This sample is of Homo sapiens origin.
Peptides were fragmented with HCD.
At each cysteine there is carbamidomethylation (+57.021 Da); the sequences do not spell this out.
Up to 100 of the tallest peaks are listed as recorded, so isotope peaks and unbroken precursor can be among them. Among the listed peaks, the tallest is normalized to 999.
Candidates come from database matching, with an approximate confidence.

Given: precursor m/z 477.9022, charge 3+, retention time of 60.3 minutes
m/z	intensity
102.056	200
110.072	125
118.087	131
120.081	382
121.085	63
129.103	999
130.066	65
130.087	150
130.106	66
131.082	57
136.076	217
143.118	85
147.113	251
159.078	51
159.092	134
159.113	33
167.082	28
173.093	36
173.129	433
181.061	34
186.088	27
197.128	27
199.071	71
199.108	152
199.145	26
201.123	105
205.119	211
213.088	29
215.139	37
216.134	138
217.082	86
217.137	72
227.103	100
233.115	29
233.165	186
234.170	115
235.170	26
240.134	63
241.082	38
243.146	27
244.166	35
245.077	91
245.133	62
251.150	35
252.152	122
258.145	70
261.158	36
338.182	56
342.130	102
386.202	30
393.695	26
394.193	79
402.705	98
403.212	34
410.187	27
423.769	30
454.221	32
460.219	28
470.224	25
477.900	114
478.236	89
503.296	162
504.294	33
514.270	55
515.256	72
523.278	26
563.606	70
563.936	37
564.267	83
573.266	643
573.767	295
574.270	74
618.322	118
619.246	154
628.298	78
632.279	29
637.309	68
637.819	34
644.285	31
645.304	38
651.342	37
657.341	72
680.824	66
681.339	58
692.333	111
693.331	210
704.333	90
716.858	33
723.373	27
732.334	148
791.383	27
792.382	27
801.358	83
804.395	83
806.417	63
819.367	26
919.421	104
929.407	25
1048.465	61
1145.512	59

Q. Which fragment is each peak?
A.
102.06	imm. E
129.10	y1-18
130.09	y1-17
130.11	y1-18 M+1
131.08	a2
147.11	y1
159.08	b2
159.09	imm. W
201.12	y2-17
243.15	y4-18^2
252.15	y4^2
342.13	int(PED)
393.70	y6-18^2
394.19	y6-17^2
402.71	y6^2
454.22	y11^3
460.22	y7^2
470.22	int(KPED)
477.90	precursor^3
478.24	precursor^3 M+1
503.30	y4
504.29	y4 M+1
564.27	y9-18^2
573.27	y9^2
573.77	y9^2 M+1
574.27	y9^2 M+2
618.32	y5
628.30	b6
637.31	y10^2
680.82	y11^2
804.40	y6
919.42	y7
929.41	b8
1048.47	y8
1145.51	y9

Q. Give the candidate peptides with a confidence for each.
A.
#1 ASKPEDWDERAK (confidence 0.99)